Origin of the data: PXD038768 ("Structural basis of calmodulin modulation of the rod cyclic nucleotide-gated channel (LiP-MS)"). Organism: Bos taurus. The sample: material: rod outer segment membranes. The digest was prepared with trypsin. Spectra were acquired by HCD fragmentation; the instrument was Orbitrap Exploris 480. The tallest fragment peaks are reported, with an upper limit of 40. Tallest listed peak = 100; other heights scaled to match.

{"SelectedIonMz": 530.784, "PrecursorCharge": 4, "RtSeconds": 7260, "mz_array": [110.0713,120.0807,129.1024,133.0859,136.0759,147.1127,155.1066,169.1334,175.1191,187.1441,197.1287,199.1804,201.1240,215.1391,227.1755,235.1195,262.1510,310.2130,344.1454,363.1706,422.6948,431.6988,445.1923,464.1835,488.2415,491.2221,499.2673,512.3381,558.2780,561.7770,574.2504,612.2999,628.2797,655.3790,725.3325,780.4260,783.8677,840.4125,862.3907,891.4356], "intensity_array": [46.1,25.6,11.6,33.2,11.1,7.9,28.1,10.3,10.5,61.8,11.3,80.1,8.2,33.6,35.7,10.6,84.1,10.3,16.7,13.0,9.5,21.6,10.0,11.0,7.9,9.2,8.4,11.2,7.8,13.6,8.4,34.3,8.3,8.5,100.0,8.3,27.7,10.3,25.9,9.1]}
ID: IILTLDDITFLHPHGGN[+0.9840]SR
Certainty: 98%
Next best: none
Modified residues: deamidation on N17; Monoisotopic mass: 2119.1062 Da; Matched intensity: 79%; Bonds covered: 12 of 18; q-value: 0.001; Order not shown by the fragments: L3-T4, D6-I8, G15-N17
Assignments: {"175.1191": "y1", "262.1510": "y2", "491.2221": "y5", "628.2797": "y6", "725.3325": "y7", "363.1706": "y7++", "862.3907": "y8", "431.6988": "y8++", "488.2415": "y9++", "561.7770": "y10++", "612.2999": "y11++", "783.8677": "y14++", "840.4125": "y15++", "227.1755": "b2", "422.6948": "y8-H2O++", "199.1804": "a2", "187.1441": "internal LT-CO", "197.1287": "internal LT-H2O", "215.1391": "internal LT", "235.1195": "internal HP", "344.1454": "internal LDD", "445.1923": "internal TLDD", "499.2673": "internal TFLH", "110.0713": "imm H", "120.0807": "imm F"}